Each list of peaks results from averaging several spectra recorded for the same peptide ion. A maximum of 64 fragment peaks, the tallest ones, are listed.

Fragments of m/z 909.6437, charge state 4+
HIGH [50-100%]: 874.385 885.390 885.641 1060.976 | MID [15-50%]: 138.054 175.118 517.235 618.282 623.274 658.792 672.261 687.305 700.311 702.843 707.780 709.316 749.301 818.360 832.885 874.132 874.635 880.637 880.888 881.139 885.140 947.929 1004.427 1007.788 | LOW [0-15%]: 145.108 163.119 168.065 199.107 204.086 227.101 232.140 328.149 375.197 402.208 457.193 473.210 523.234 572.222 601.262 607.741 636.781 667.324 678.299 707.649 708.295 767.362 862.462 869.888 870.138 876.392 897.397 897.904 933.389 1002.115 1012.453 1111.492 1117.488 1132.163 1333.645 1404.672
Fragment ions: 145.108 is whole tag | 175.118 is y(1) | 199.107 is internal TP | 227.101 is internal PE | 232.140 is b(1) | 328.149 is internal TPE | 375.197 is y(3) | 402.208 is b(3)-98 | 457.193 is internal PETE | 517.235 is b(4)-98 | 523.234 is b(8)-98^2 | 572.222 is b(8)^2 | 601.262 is y(6)-17 | 607.741 is b(9)^2 | 618.282 is y(6) | 623.274 is b(10)-98^2 | 658.792 is b(11)-98^2 | 667.324 is y(12)^2 | 672.261 is b(10)^2 | 702.843 is y(13)^2 | 707.649 is y(19)^3 | 707.780 is b(11)^2 | 709.316 is b(12)-98^2 | 749.301 is b(12)-18^2 | 767.362 is y(14)^2 | 818.360 is y(8) | 832.885 is y(15)^2 | 885.140 is p-98^4 | 885.390 is p-98^4 13C | 885.641 is p-98^4 13C2 | 897.397 is y(16)^2 | 897.904 is y(16)^2 13C | 933.389 is y(9) | 947.929 is y(17)^2 | 1004.427 is y(10) | 1007.788 is y(27)^3 | 1012.453 is y(18)^2 | 1060.976 is y(19)^2 | 1111.492 is y(20)^2 | 1333.645 is y(12) | 1404.672 is y(13)
Peptide matches:
  [+144.1021]-STS[+79.9663]DNREEAEATPETEMEAGK[+144.1021]ADAEGGEAER: low
  [+144.1021]-ST[+79.9663]SDNREEAEATPETEMEAGK[+144.1021]ADAEGGEAER: low
  [+144.1021]-S[+79.9663]TSDNREEAEATPETEMEAGK[+144.1021]ADAEGGEAER: very low
Protein: Rho GTPase-activating protein 30 (Arhgap30, Q640N3) | Position in protein: 669-699 | Organism: Mus musculus

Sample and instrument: Source species: Mus musculus. Acquired with HCD fragmentation.